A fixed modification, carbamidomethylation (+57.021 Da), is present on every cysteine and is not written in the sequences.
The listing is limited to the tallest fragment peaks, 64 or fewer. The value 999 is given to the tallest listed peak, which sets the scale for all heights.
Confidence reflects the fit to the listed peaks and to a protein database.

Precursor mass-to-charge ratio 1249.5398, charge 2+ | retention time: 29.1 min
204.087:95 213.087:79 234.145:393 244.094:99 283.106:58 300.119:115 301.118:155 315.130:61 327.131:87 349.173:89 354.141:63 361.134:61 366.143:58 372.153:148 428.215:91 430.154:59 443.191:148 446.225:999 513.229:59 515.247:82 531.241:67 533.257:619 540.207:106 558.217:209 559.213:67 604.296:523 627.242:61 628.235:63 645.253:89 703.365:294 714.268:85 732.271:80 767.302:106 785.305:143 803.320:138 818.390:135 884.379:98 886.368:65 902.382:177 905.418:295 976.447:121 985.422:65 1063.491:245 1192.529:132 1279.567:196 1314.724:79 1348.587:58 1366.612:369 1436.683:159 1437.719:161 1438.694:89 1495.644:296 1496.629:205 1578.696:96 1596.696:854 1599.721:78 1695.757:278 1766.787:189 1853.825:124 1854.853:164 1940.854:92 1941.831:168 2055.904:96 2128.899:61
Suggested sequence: GAGDAADSSAVTESSESASDVASPDSK [0.99]
PTMs: none
Chemical formula: C97H156N28O49
Calculated mass: 2497.0576 Da
Matched intensity: 82%
Backbone bonds with an ion: 22 of 26
Matched peaks: int PD 213.09 | y2 234.15 | int AGD 244.09 | b4-H2O 283.11 | int SPD 300.12 | b4 301.12 | int AGDA 315.13 | y3 349.17 | b5-H2O 354.14 | int ADSS 361.13 | b5 372.15 | y4-H2O 428.22 | b6 443.19 | y4 446.23 | y5-H2O 515.25 | y5 533.26 | b7-H2O 540.21 | b7 558.22 | y6 604.30 | b8-H2O 627.24 | b8 645.25 | y7 703.37 | b9-H2O 714.27 | b9 732.27 | b10-H2O 785.31 | b10 803.32 | y8 818.39 | b11-H2O 884.38 | b11 902.38 | y9 905.42 | y10 976.45 | b12-H2O 985.42 | y11 1063.49 | y12 1192.53 | y13 1279.57 | y14-H2O 1348.59 | y14 1366.61 | y15 1495.64 | y16-H2O 1578.70 | y16 1596.70 | y17 1695.76 | y18 1766.79 | y19 1853.83 | y20 1940.85 | y21 2055.90

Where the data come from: Proteolysis was carried out with trypsin. Fragmentation type: HCD.